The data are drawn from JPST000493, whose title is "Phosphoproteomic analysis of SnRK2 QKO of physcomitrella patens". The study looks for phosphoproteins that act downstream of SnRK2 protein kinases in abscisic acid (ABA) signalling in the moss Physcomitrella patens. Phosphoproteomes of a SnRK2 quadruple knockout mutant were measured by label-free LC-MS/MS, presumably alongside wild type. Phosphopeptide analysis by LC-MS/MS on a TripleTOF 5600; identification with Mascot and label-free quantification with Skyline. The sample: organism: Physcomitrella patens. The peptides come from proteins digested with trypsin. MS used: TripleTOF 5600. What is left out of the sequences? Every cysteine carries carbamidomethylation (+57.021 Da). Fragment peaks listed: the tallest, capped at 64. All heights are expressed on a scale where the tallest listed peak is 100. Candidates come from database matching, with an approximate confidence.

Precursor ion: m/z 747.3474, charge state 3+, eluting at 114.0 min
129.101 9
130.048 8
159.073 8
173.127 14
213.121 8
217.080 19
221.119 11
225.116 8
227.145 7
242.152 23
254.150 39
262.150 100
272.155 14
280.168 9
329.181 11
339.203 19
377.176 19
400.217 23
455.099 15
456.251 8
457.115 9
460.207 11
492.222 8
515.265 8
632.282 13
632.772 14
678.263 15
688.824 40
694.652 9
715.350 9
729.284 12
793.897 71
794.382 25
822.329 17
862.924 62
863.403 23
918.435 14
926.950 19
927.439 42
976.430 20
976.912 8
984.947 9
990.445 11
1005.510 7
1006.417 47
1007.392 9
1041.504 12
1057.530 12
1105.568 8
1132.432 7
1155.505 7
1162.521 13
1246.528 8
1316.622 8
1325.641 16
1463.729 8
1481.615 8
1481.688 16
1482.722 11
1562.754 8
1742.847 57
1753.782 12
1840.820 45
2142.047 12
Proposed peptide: ASLQSS(ph)PILTRPSGSGEDDSR, 0.90; else ASLQS(ph)SPILTRPSGSGEDDSR, 0.05
Modified residues: phosphorylation on S6
Calculated monoisotopic mass: 2239.0118 Da
Error: +3.8 ppm
Intensity explained: 51%
Cleavages seen: 13 of 20
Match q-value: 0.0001
Measured neutral mass: 2239.020 Da
Residues the ladder does not order: A1-S2, P7-I8, P12-S13, G14-S15, G16-D18, S20-R21
Peak annotations for the first candidate: 242.152 int. LQ, 254.150 b3-H2O, 262.150 y2, 329.181 int. SLQ, 377.176 y3, 400.217 b4, 632.282 y12 2+, 678.263 y6, 688.824 y13 2+, 694.652 y19 3+, 793.897 y15 2+, 822.329 y8, 976.430 y18-NH3 2+, 984.947 y18 2+, 1006.417 y10, 1162.521 y11, 1246.528 y12-NH3, 1562.754 b15, 1742.847 y17-H3PO4, 1753.782 y16, 1840.820 y17